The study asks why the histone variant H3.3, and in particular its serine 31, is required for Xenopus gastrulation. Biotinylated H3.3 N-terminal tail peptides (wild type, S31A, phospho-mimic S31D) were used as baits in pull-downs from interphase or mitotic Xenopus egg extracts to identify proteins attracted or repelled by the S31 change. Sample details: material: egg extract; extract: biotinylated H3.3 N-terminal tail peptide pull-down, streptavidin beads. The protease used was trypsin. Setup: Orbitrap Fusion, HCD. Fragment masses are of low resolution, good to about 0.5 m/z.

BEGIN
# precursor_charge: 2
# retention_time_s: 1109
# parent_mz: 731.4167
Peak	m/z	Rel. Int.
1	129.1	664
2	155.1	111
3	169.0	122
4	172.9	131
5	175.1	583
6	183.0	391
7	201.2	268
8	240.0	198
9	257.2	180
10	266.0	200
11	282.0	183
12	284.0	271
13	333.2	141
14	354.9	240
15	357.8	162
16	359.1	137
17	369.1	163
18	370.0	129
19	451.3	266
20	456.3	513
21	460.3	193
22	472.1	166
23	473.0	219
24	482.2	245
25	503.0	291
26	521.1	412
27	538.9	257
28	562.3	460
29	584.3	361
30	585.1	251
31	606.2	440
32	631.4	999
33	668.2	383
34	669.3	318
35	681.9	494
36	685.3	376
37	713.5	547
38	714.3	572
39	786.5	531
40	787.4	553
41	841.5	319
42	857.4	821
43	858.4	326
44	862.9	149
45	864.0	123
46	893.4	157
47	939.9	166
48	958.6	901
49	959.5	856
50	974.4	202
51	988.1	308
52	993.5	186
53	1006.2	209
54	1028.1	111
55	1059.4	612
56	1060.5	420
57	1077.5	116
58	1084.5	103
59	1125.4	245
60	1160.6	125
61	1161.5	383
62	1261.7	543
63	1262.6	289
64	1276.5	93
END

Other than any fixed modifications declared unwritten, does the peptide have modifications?
Modifications to report: none.

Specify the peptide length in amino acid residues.
It has 14 residues.

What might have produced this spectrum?
VTTTTTATTKPALR (99%)

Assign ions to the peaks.
172.9 [a2], 175.1 [y1], 183.0 [b2-H2O], 201.2 [b2], 359.1 [y3], 456.3 [y4], 584.3 [y5], 631.4 [y12^2], 681.9 [y13^2], 685.3 [y6], 786.5 [y7], 857.4 [y8], 858.4 [y8 M+1], 958.6 [y9], 1059.4 [y10], 1060.5 [y10 M+1], 1160.6 [y11], 1261.7 [y12], 1262.6 [y12 M+1]